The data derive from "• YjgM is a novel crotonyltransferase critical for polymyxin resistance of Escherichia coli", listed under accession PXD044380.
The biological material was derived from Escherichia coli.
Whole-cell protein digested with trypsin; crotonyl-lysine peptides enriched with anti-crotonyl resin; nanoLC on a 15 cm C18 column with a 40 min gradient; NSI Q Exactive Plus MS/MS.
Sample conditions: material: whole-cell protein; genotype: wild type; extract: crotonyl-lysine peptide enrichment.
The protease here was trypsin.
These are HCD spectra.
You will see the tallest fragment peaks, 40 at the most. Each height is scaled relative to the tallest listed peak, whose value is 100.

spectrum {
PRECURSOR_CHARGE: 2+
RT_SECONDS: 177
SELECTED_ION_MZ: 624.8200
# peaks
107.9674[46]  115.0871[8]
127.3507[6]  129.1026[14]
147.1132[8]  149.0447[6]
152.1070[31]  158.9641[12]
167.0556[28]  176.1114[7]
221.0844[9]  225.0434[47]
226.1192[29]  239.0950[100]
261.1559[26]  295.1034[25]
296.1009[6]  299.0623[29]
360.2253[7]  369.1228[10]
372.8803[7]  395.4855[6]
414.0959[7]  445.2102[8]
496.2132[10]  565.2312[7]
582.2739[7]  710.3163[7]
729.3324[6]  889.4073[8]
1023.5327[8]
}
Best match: PQDHSQK(+68.03)VNK
Estimated probability: 0.90
Mods: crotonylation on K7
Calculated monoisotopic mass: 1247.6258 Da
Cleavages seen: 5 of 9
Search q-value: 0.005
Measured neutral mass: 1247.625 Da
Peak annotations: 226.1192 is b2, 261.1559 is y2, 129.1026 is y1-18, 147.1132 is y1, 1023.5327 is y8, 445.2102 is b7^2+, 889.4073 is b7, 565.2312 is b5, 360.2253 is y3